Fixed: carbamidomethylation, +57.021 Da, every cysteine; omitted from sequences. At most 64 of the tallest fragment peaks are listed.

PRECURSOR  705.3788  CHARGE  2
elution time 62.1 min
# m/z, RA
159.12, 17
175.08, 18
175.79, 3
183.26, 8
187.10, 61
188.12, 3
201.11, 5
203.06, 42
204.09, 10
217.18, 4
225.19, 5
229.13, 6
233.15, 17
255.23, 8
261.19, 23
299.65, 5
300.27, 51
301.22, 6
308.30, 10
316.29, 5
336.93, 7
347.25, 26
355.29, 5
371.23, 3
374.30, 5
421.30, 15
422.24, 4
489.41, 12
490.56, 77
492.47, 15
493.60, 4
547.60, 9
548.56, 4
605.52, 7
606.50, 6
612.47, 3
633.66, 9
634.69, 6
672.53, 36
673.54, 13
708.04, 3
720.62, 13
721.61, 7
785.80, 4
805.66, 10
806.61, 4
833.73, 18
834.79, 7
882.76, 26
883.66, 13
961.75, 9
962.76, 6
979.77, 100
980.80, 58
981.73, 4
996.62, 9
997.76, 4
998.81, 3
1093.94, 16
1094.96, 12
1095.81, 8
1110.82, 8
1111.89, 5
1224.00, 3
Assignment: SVLMPPIPLDGDR
Chance of being right: 99%
Next best: -
Mods: none; Share of listed intensity explained: 58%; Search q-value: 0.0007; From protein: Serine/threonine-protein phosphatase with EF-hands (PPEF1, A0A8D1HS82); Species: Sus scrofa
Assigned peaks:
a2: 159.12
y1: 175.08
b2: 187.10
b3: 300.27
y6++: 336.93
y3: 347.25
y9++: 490.56
y11++: 612.47
y6: 672.53
y6 M+1: 673.54
b7-H2O: 720.62
b7-H2O M+1: 721.61
y8: 882.76
y8 M+1: 883.66
y9: 979.77
y9 M+1: 980.80
y10: 1110.82
y10 M+1: 1111.89

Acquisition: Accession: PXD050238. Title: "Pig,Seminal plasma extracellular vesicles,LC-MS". Species sampled: Sus scrofa domesticus. Sample conditions: strain: Yorkshire; material: seminal plasma extracellular vesicles; extract: ultracentrifugation-isolated vesicles, urea lysis, FASP trypsin digest. Protease for the digest: trypsin. MS instrument: Orbitrap Fusion | fragmentation: HCD. Fragment tolerance: 0.5 m/z.